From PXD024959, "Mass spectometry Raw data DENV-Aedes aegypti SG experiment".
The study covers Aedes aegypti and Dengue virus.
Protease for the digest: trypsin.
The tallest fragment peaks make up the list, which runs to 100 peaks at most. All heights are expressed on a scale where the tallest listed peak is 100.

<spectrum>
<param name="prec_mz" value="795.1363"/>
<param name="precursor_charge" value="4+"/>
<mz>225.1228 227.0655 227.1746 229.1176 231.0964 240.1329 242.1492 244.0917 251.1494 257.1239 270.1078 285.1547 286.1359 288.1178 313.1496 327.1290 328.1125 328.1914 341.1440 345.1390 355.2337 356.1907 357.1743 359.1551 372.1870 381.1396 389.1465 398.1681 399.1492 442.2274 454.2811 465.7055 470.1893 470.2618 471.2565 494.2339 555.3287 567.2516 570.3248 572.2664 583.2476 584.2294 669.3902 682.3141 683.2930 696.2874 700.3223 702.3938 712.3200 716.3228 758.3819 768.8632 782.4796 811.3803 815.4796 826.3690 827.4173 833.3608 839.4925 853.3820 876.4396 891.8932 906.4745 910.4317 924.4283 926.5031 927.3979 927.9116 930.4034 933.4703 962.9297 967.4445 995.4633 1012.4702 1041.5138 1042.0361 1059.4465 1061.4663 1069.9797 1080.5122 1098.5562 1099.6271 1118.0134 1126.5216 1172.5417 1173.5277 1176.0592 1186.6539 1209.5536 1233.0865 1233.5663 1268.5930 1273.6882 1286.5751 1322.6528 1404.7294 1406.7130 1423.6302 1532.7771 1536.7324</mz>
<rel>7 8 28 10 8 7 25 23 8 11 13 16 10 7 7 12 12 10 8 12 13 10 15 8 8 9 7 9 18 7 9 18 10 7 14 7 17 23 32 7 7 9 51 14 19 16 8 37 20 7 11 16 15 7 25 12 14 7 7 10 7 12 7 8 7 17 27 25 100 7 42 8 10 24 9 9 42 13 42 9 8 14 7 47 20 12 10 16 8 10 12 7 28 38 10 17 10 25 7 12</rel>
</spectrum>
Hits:
- IIQDTAANVIDVAAMDIHNIEPHEYNDR (99%)
Mods: none
Theoretical neutral mass: 3176.5197 Da
Error: -1.1 ppm
Bond coverage: 21 of 27
From protein: Ragulator complex protein LAMTOR1 (AaeL_AAEL000562, A0A1S4EW74)
Neutral mass: 3176.516 Da
Order not fixed by the main ion series: T5-A6, Y25-R28
Explained peaks: y7 (930.4034) | y19++ (1126.5216) | y8 (1059.4465) | y16++ (962.9297) | y18++ (1069.9797) | y10 (1286.5751) | b2 (227.1746) | y11 (1423.6302) | int IQ (242.1492) | y17++ (1012.4702) | y4 (567.2516) | int QD (244.0917) | y9 (1172.5417) | y11++ (712.3200) | y7++ (465.7055) | b9 (926.5031) | y12++ (768.8632) | int ANV (285.1547) | y5 (696.2874) | int IQD (357.1743) | b8 (827.4173) | int DTA-H2O (270.1078) | y18-NH3++ (1061.4663) | b3 (355.2337) | int QDT-H2O (327.1290) | y14++ (891.8932) | y13++ (826.3690) | int QDT (345.1390) | y12 (1536.7324) | int AAN (257.1239) | int ID (229.1176) | y20++ (1176.0592) | int AANV (356.1907) | y21++ (1233.0865) | int DTAA (359.1551) | int IH (251.1494) | int DTA (288.1178) | int NVID (442.2274) | b4 (470.2618) | y22++ (1268.5930) | int AAMD (389.1465) | y19-NH3++ (1118.0134) | int HNIE (494.2339) | y6 (833.3608)